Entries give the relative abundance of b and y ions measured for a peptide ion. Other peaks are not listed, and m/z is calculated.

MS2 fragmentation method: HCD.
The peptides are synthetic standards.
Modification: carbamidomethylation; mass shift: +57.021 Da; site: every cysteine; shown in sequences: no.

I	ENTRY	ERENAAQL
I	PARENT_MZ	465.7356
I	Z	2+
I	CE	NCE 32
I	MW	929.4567
mass/charge;abundance;Annotation
132.102;330;y1
260.160;70;y2
265.122;10;b4++
286.151;30;b2
300.640;100;b5++
336.159;30;b6++
415.194;20;b3
529.237;260;b4
600.274;979;b5
671.311;999;b6
799.369;390;b7

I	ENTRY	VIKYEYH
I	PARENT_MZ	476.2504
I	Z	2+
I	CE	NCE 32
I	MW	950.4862
mass/charge;abundance;Annotation
156.077;839;y1
213.160;140;b2
319.140;569;y2
370.174;410;y5++
426.716;170;y6++
448.183;200;y3
504.318;30;b4
611.246;729;y4
633.361;40;b5
739.341;999;y5
852.425;130;y6

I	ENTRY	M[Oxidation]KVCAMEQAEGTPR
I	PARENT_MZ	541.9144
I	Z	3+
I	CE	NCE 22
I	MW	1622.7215
mass/charge;abundance;Annotation
272.172;190;y2
276.138;48;b2
303.641;48;b5++
315.664;95;y6++
369.161;95;b6++
373.219;95;y3
375.206;48;b3
379.693;143;y7++
430.241;761;y4
433.682;428;b7++
444.215;95;y8++
497.711;761;b8++
509.735;48;y9++
533.230;666;b9++
559.283;999;y5
597.751;238;b10++
606.274;238;b5
630.321;951;y6
737.314;333;b6
758.379;333;y7
866.357;285;b7
887.422;143;y8
994.415;95;b8

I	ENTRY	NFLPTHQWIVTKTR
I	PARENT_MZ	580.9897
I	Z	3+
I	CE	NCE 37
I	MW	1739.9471
mass/charge;abundance;Annotation
175.119;200;y1
262.119;490;b2
276.167;90;y2
302.692;20;y5++
375.203;330;b3
404.262;120;y3
505.309;460;y4
516.303;40;y8++
584.833;639;y9++
604.378;699;y5
618.830;110;b10++
635.357;200;y10++
683.883;789;y11++
717.462;549;y6
740.425;220;y12++
838.421;30;b7
903.541;999;y7
1024.500;30;b8
1031.600;779;y8
1168.659;140;y9
1269.706;100;y10

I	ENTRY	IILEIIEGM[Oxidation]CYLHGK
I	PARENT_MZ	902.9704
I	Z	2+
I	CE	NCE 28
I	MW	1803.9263
mass/charge;abundance;Annotation
147.113;30;y1
204.134;260;y2
227.175;589;b2
340.259;300;b3
341.193;340;y3
454.277;120;y4
469.302;999;b4
582.386;559;b5
612.281;70;y10++
617.341;70;y5
668.823;120;y11++
695.470;150;b6
733.344;130;y12++
777.371;140;y6
789.886;509;y13++
824.513;120;b7
846.428;70;y14++
924.407;70;y7
981.428;679;y8
1028.570;20;b9
1110.471;649;y9
1223.555;649;y10
1336.639;240;y11
1351.664;20;b11
1465.681;120;y12
1578.766;90;y13
1601.807;60;b13

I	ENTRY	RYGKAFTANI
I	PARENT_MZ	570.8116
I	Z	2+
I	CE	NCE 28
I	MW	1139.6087
mass/charge;abundance;Annotation
132.102;136;y1
246.145;757;y2
317.182;136;y3
320.172;61;b2
362.200;61;b6++
377.193;30;b3
412.724;151;b7++
418.230;106;y4
448.243;575;b8++
505.264;999;b9++
565.298;61;y5
576.325;272;b5
636.335;15;y6
723.394;318;b6
824.441;227;b7
895.478;666;b8
984.515;30;y9
1009.521;106;b9

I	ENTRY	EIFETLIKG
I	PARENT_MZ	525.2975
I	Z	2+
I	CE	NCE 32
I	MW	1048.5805
mass/charge;abundance;Annotation
204.134;999;y2
243.134;270;b2
317.218;380;y3
390.202;60;b3
404.234;50;y7++
430.302;170;y4
531.350;699;y5
660.393;539;y6
807.461;939;y7

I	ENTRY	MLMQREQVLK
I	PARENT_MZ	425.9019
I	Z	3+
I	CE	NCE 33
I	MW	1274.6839
mass/charge;abundance;Annotation
147.113;769;y1
245.132;250;b2
260.197;470;y2
359.265;60;y3
376.172;10;b3
386.737;20;y6++
450.767;160;y7++
487.324;30;y4
516.287;999;y8++
572.829;679;y9++
616.366;30;y5
900.526;100;y7
917.433;30;b7
1031.567;40;y8

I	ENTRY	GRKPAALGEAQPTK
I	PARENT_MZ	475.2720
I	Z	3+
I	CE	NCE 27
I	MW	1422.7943
mass/charge;abundance;Annotation
147.113;80;y1
214.130;30;b2
248.160;40;y2
255.661;50;b5++
291.180;260;b6++
342.225;40;b3
345.213;390;y3
347.722;669;b7++
365.690;20;y7++
376.232;70;b8++
422.232;110;y8++
440.754;130;b9++
473.272;40;y4
476.272;120;b10++
510.315;140;b5
540.301;300;b11++
541.796;10;y11++
544.309;230;y5
581.352;270;b6
588.828;10;b12++
639.352;70;b13++
673.352;160;y6
694.436;60;b7
730.373;999;y7
751.457;20;b8
843.457;150;y8
880.500;10;b9
914.494;40;y9
951.537;10;b10
1079.596;20;b11